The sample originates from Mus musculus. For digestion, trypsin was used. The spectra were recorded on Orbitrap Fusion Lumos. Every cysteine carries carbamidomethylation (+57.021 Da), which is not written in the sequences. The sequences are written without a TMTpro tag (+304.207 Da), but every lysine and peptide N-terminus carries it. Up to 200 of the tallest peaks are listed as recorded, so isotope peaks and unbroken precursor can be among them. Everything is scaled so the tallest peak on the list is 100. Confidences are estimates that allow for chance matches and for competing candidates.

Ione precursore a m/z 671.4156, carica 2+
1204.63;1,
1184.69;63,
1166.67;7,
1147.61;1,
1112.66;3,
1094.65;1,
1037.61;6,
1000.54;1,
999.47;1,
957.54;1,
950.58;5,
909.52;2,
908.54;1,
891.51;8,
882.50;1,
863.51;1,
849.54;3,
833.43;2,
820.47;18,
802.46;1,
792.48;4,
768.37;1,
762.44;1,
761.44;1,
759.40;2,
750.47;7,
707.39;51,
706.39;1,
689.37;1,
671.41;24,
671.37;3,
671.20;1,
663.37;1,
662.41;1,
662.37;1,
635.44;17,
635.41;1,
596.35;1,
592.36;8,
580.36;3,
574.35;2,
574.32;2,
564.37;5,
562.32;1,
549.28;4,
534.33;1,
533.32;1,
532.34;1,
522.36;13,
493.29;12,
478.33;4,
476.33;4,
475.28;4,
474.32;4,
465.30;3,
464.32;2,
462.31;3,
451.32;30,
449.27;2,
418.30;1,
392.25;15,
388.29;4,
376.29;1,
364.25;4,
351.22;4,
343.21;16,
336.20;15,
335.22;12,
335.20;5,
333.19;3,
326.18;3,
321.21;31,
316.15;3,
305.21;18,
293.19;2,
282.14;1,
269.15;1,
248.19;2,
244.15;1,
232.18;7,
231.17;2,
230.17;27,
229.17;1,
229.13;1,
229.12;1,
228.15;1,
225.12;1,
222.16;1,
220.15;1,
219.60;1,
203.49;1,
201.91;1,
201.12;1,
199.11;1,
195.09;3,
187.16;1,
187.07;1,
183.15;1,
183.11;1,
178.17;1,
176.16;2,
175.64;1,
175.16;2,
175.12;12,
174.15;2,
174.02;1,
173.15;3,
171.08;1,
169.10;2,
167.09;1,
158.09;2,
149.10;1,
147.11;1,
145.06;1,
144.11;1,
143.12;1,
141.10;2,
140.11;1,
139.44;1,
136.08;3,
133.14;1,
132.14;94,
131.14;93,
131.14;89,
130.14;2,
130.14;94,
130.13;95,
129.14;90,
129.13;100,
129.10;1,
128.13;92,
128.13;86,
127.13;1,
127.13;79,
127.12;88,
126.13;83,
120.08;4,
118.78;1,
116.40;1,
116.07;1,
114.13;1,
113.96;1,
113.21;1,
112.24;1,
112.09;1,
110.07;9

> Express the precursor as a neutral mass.
1340.817 Da, found by subtracting 1.00728 from the m/z and multiplying the difference by 2.

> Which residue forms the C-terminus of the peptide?
K, that is, lysine.

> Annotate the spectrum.
126.13: tag reporter, 127.12: tag reporter, 127.13: tag reporter, 127.13: tag reporter, 128.13: tag reporter, 128.13: tag reporter, 129.13: tag reporter, 129.14: tag reporter, 130.13: tag reporter, 130.14: tag reporter, 130.14: tag reporter, 131.14: tag reporter, 131.14: tag reporter, 132.14: tag reporter, 133.14: tag reporter, 305.21: whole tag, 316.15: TVD internal, 364.25: a1, 392.25: b1, 451.32: y1, 465.30: a2, 475.28: b2-H2O, 493.29: b2, 522.36: y2, 564.37: a3, 574.35: b3-H2O, 592.36: b3, 635.44: y3, 662.41: parent-H2O 2+, 671.41: parent 2+, 689.37: b4-H2O, 707.39: b4, 750.47: y4, 792.48: a5, 802.46: b5-H2O, 820.47: b5, 849.54: y5, 863.51: a6, 891.51: b6, 950.58: y6

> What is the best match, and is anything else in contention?
STVDLAK
Match confidence: 99%
Competing matches: none in contention

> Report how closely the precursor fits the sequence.
Compared with the calculated m/z (671.4153), the error amounts to +0.4 ppm.

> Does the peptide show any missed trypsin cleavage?
Missed sites: 0.

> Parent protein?
Zinc finger protein 330 (Znf330, Q922H9), residues 27 to 33; it is shared, with other genes numbering 1.

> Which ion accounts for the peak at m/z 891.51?
m/z 891.51 is identified as b6, representing the first 6 residues (STVDLA), charge 1+.